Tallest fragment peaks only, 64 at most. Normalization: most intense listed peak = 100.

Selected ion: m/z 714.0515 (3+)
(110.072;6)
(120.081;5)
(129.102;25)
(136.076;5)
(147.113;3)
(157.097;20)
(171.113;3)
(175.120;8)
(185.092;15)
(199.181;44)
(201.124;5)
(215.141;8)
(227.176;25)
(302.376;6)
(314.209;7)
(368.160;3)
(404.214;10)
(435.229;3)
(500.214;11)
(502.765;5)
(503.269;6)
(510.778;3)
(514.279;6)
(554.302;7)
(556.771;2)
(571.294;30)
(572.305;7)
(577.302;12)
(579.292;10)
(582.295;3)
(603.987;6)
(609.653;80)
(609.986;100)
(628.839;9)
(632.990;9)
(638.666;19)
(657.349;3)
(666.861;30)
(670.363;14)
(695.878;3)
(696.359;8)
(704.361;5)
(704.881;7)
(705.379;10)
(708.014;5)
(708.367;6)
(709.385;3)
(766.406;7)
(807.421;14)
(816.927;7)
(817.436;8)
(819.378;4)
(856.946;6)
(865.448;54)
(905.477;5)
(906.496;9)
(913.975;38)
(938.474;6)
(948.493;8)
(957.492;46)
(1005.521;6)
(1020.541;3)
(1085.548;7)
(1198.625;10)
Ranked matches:
#1 LISPPTNFNHLVHVGPANGR 99%
Modifications: none | Molecular formula: C96H150N30O26 | Monoisotopic mass: 2139.1338 Da | Mass error: -0.5 ppm | Source protein: Serine/threonine-protein kinase MRCK gamma (CDC42BPG, Q6DT37) | Position in protein: 1436-1455
Fragment assignments:
y17³⁺ 13C 609.986
y17³⁺ 609.653
y16²⁺ 865.448
y18²⁺ 957.492
a2 199.181
y17²⁺ 913.975
y6 571.294
int VG-CO 129.102
b2 227.176
int VG 157.097
y18³⁺ 638.666
int SP 185.092
y8 807.421
y7 670.363
y8²⁺ 404.214
y9 906.496
y15²⁺ 13C 817.436
y1 175.120
y18-H2O²⁺ 948.493
y14²⁺ 766.406
b3 314.209
y15²⁺ 816.927
parent-NH3³⁺ 708.367
imm(H) 110.072
y16-NH3²⁺ 856.946
y19-NH3²⁺ 1005.521
y5 514.279
y17-NH3²⁺ 905.477
int IS 201.124
imm(F) 120.081
y13²⁺ 709.385

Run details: The sample is from Homo sapiens. Recorded for this sample: material: cultured breast cancer cells. Protein cleavage by trypsin. Note that fragmentation was by HCD.